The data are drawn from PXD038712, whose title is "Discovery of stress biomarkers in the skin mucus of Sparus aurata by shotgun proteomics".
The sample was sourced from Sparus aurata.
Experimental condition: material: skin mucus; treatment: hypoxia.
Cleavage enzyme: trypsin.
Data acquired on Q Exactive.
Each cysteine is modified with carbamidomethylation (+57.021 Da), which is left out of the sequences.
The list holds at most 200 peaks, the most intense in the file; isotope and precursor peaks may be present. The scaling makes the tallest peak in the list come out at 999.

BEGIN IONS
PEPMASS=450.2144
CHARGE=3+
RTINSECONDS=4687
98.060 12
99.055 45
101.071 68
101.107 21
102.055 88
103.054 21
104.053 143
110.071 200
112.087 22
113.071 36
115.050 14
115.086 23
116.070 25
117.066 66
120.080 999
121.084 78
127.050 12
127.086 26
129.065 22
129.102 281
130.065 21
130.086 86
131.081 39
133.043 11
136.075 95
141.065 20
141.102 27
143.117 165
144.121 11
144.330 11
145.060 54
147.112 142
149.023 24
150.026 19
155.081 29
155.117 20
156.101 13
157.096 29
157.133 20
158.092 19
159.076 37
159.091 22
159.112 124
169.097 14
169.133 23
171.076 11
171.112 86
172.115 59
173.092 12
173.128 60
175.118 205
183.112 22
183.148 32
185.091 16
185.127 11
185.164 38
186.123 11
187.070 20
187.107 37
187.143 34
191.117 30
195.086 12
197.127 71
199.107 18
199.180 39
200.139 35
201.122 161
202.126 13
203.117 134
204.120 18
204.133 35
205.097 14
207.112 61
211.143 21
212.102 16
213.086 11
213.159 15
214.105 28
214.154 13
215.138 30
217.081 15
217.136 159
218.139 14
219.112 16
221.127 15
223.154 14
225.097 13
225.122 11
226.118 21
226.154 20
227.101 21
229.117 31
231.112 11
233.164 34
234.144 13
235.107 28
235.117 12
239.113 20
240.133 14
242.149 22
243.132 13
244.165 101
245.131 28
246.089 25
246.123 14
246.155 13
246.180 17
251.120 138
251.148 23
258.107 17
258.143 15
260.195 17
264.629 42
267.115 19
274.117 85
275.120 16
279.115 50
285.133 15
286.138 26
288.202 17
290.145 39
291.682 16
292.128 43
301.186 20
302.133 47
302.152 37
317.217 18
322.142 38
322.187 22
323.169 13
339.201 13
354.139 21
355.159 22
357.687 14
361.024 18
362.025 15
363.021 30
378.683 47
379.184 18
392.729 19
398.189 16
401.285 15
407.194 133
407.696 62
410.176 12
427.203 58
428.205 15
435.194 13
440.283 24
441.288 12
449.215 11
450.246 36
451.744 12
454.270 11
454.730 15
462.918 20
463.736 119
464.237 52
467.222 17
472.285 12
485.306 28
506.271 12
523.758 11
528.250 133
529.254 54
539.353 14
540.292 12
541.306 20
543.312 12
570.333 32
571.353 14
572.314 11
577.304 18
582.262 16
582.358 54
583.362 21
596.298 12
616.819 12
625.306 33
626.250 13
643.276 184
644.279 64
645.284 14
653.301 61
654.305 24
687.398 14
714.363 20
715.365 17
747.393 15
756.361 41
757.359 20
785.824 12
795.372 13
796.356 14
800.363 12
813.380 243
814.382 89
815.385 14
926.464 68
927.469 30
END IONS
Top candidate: GSFMLGLDTHDR (almost certain)
Calculated monoisotopic mass: 1347.6241 Da
Mass error: -2.0 ppm
Explained intensity: 55%
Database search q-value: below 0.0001
Protein match: COP9 signalosome complex subunit 5 (COPS5, A0A671YMD8)
Protein's organism: Sparus aurata
Peak labels:
mz,ion
175.118,y1
290.145,y2
427.203,y3
214.105,y3²⁺
528.250,y4
264.629,y4²⁺
643.276,y5
322.142,y5²⁺
756.361,y6
378.683,y6²⁺
813.380,y7
407.194,y7²⁺
926.464,y8
463.736,y8²⁺
145.060,b2
292.128,b3
158.092,y1-NH3
410.176,y3-NH3
205.097,y3-H2O²⁺
626.250,y5-NH3
795.372,y7-H2O
796.356,y7-NH3
398.189,y7-H2O²⁺
454.730,y8-H2O²⁺
127.050,b2-H2O
274.117,b3-H2O
117.066,a2
143.117,internal LG-CO
171.112,internal LG
201.122,internal LD-CO
207.112,internal SF-CO
217.081,internal DT
217.136,internal ML-CO
229.117,internal LD
235.107,internal SF
239.113,internal TH
245.131,internal ML
251.120,internal FM-CO
279.115,internal FM
286.138,internal GLD
302.152,internal MLG
354.139,internal DTH
467.222,internal LDTH
104.053,Imm-M
110.071,Imm-H
112.087,Imm-R-NH3
120.080,Imm-F
121.084,Imm-F 13C
144.121,internal LG-CO 13C
202.126,internal LD-CO 13C
218.139,internal ML-CO 13C
275.120,b3-H2O 13C
379.184,y6²⁺ 13C
407.696,y7²⁺ 13C
428.205,y3 13C
464.237,y8²⁺ 13C
529.254,y4 13C
644.279,y5 13C
645.284,y5 13C2
757.359,y6 13C
814.382,y7 13C
815.385,y7 13C2
927.469,y8 13C